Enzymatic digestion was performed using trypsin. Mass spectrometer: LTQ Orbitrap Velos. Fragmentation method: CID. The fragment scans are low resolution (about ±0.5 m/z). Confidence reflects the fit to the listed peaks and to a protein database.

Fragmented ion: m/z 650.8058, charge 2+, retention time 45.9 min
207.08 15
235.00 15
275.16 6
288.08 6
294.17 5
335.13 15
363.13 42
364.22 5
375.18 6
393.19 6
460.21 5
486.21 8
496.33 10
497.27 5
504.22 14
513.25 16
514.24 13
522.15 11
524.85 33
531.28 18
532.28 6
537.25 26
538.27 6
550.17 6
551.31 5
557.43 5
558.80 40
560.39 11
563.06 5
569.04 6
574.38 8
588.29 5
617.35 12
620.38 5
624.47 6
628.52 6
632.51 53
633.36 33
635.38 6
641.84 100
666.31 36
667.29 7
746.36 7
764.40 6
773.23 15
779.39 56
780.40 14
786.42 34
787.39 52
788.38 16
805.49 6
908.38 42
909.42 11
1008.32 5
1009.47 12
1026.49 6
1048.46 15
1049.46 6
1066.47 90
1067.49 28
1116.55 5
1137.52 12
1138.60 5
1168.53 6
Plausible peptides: {"YAGTELEFDGAK": "confident, 99%"}
Modified residues: none | Elemental formula: C58H85N13O21 | Calculated mass: 1299.5983 Da | Precursor error: -1.0 ppm | Matched intensity: 57% | Bond coverage: 8 of 11 | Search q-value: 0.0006 | Measured neutral mass: 1299.597 Da | Order taken from the database: F8-D9, G10-K12
Explained peaks: 207.08 = a2, 235.00 = b2, 275.16 = y3, 375.18 = b4-18, 393.19 = b4, 496.33 = y9-18^2, 504.22 = b5-18, 522.15 = b5, 524.85 = y10-18^2, 537.25 = y5, 538.27 = y5 13C, 560.39 = y11-18^2, 617.35 = b6-18, 635.38 = b6, 641.84 = precursor-18^2, 666.31 = y6, 667.29 = y6 13C, 746.36 = b7-18, 764.40 = b7, 779.39 = y7, 780.40 = y7 13C, 908.38 = y8, 909.42 = y8 13C, 1008.32 = b9-18, 1009.47 = y9, 1026.49 = b9, 1048.46 = y10-18, 1066.47 = y10, 1067.49 = y10 13C, 1137.52 = y11, 1138.60 = y11 13C